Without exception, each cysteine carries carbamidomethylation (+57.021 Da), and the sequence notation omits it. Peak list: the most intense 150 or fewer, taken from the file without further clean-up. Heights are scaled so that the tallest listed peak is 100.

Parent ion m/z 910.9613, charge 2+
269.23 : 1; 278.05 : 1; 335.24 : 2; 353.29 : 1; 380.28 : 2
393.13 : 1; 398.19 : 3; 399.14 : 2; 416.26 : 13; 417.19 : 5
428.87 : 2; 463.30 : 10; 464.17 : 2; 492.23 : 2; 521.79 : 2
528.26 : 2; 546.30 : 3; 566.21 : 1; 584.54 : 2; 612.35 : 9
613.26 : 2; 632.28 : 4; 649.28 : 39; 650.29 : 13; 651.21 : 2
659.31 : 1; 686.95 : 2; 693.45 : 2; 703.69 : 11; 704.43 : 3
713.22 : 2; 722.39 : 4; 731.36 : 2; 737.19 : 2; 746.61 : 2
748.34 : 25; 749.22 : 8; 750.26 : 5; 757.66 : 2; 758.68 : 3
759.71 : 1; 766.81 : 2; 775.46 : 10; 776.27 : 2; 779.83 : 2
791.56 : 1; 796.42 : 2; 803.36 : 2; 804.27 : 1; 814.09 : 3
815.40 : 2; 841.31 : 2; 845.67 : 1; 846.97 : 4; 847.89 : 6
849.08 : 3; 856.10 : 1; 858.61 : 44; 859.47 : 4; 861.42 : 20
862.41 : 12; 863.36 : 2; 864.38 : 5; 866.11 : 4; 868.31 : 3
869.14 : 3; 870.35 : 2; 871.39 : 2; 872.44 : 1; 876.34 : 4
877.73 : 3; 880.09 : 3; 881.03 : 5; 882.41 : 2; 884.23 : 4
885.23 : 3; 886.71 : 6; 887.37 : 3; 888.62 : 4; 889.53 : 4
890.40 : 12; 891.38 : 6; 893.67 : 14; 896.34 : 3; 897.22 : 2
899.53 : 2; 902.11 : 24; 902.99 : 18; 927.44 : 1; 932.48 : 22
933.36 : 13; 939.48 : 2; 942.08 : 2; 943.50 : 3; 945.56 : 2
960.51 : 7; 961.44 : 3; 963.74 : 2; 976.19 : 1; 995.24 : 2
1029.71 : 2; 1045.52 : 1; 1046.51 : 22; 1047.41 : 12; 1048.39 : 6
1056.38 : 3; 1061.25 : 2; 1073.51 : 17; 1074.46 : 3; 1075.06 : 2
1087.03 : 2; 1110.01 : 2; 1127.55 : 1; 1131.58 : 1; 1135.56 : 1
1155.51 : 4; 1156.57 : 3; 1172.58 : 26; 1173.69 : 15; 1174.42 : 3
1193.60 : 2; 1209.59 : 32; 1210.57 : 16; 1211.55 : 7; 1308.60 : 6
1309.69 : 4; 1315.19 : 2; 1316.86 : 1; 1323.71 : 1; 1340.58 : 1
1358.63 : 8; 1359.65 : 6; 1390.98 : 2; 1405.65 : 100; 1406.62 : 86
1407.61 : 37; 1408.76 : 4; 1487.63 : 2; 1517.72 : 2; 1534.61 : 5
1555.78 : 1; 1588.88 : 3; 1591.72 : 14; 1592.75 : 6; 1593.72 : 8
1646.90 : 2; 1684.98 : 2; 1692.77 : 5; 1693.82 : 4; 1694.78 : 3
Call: KTGEPVYNAIVWQCR
Est. probability: 99%
Modified residues: only the fixed ones; Chemical formula: C81H125N23O23S; Theoretical neutral mass: 1819.9039 Da; Precursor mass error: +2.3 ppm; Matched intensity: 64%; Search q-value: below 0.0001; From protein: Glycerol kinase (glpK, A0AAC9W3D5); Observed mass: 1819.908 Da; Stretches of unproven order: G3-E4
Explained peaks: 335.24 is y(2); 398.19 is b(4)-H2O; 416.26 is b(4); 417.19 is b(4) M+1; 463.30 is y(3); 464.17 is y(3) M+1; 612.35 is b(6); 613.26 is b(6) M+1; 632.28 is y(4)-NH3; 649.28 is y(4); 650.29 is y(4) M+1; 703.69 is y(11)++; 748.34 is y(5); 749.22 is y(5) M+1; 775.46 is b(7); 776.27 is b(7) M+1; 796.42 is y(13)++; 846.97 is y(14)++; 861.42 is y(6); 862.41 is y(6) M+1; 889.53 is b(8); 902.11 is precursor-H2O++; 932.48 is y(7); 933.36 is y(7) M+1; 943.50 is b(9)-NH3; 960.51 is b(9); 961.44 is b(9) M+1; 1046.51 is y(8); 1047.41 is y(8) M+1; 1073.51 is b(10); 1074.46 is b(10) M+1; 1155.51 is b(11)-NH3; 1156.57 is b(11)-NH3 M+1; 1172.58 is b(11); 1173.69 is b(11) M+1; 1209.59 is y(9); 1210.57 is y(9) M+1; 1308.60 is y(10); 1309.69 is y(10) M+1; 1358.63 is b(12); 1359.65 is b(12) M+1; 1405.65 is y(11); 1406.62 is y(11) M+1; 1591.72 is y(13); 1592.75 is y(13) M+1; 1646.90 is b(14); 1692.77 is y(14); 1693.82 is y(14) M+1

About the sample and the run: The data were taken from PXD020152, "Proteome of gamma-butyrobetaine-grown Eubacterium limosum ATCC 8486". Origin (species): Eubacterium limosum. Conditions of this sample: strain: ATCC 8486; genome: CP019962.1; material: cells; treatment: gamma-butyrobetaine as growth substrate; dose: 50 mM; medium: defined anaerobic low salt medium. Cleaved with trypsin. Run on Orbitrap Fusion. Expect fragment mass errors of up to 0.5 m/z.